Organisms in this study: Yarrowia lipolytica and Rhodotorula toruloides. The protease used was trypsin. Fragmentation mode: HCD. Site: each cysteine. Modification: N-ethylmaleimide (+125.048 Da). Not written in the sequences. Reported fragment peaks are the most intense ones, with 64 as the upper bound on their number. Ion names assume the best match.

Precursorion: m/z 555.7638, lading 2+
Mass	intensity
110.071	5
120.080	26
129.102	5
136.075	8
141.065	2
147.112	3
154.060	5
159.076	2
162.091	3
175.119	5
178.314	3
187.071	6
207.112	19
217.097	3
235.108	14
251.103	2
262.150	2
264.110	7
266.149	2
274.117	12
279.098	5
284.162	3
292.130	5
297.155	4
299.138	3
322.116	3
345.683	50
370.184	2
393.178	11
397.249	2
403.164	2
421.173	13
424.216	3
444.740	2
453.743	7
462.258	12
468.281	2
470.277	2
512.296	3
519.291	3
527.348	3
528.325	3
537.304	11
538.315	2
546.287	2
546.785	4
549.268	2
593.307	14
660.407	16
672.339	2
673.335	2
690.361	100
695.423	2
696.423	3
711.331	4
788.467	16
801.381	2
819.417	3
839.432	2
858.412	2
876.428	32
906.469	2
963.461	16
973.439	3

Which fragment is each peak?
y(1) 175.119, y(2) 262.150, y(5) 593.307, y(5)++ 297.155, y(6) 690.361, y(6)++ 345.683, y(8) 876.428, y(9) 963.461, b(2) 235.108, b(3) 292.130, b(4) 421.173, y(6)-H2O 672.339, y(6)-NH3 673.335, y(7)-H2O 801.381, y(8)-H2O 858.412, b(2)-H2O 217.097, b(3)-H2O 274.117, b(4)-H2O 403.164, a(2) 207.112, a(4) 393.178, internal AS-H2O 141.065, internal AS 159.076, internal GE 187.071, imm(F) 120.080, imm(Y) 136.075

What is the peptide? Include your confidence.
FSGEPPYASR (confidence 0.99)

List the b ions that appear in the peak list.
b2, b3 and b4.